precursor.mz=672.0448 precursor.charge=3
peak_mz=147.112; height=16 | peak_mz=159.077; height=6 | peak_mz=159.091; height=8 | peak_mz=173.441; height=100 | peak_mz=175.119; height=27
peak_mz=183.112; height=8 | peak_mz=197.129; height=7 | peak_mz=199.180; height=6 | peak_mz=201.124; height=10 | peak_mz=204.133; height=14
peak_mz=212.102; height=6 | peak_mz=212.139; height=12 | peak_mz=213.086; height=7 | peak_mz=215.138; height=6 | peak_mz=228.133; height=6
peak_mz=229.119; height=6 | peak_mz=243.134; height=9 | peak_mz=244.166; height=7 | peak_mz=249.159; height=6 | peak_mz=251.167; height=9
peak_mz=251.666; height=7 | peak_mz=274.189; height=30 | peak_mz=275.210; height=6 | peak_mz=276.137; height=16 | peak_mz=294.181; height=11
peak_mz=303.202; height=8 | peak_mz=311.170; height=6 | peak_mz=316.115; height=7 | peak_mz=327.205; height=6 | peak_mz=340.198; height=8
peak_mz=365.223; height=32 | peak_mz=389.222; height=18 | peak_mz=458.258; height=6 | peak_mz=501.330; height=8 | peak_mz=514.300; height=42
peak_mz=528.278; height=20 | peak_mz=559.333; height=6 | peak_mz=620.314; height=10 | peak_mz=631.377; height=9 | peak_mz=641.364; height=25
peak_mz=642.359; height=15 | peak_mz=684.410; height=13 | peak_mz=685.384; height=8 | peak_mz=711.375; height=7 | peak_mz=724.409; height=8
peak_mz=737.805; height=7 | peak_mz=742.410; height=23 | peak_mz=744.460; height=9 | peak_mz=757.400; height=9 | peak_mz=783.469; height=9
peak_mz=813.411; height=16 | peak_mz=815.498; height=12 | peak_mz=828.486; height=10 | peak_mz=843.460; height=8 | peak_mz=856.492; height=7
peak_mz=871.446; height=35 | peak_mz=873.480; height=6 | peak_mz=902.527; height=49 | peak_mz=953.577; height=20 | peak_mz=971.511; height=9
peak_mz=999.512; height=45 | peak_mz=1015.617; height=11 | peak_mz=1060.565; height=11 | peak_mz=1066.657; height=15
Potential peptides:
- LREEITEQISALNELKK (prob. 99%)
Chemical formula: C87H152N24O30 | Monoisotopic mass: 2013.1106 Da | Intensity explained: 30% | Cleavages seen: 11 of 16 | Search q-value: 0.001 | Protein match: Formate acetyltransferase (plfB, Q189V5) | Organism: Clostridioides difficile | Observed mass: 2013.113 Da | Residues whose order the peaks leave open: L1-E4, N13-L15
Matched peaks:
147.112	y1
275.210	y2
528.278	b4
631.377	y5
641.364	b5
742.410	b6
744.460	y6
815.498	y7
843.460	a7
871.446	b7
902.527	y8
971.511	a8
999.512	b8
1015.617	y9

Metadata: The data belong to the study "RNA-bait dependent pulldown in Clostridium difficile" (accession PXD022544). Biological source: Clostridioides difficile 630. RNA-binding proteins of Clostridium difficile strain 630 were captured from cell lysate with biotinylated bait RNAs on streptavidin beads and identified by mass spectrometry. Bait RNAs coupled to adaptor-biotin streptavidin Dynabeads M-270; lysate applied, washed, eluted with LDS sample buffer; LC-MS/MS on Orbitrap Fusion. Experimental condition: strain: 630; material: cell lysate; extract: RNA-bait pull-down eluate (streptavidin beads). Proteins were digested with trypsin. Tandem mass spectra were obtained on Orbitrap Fusion by means of HCD fragmentation.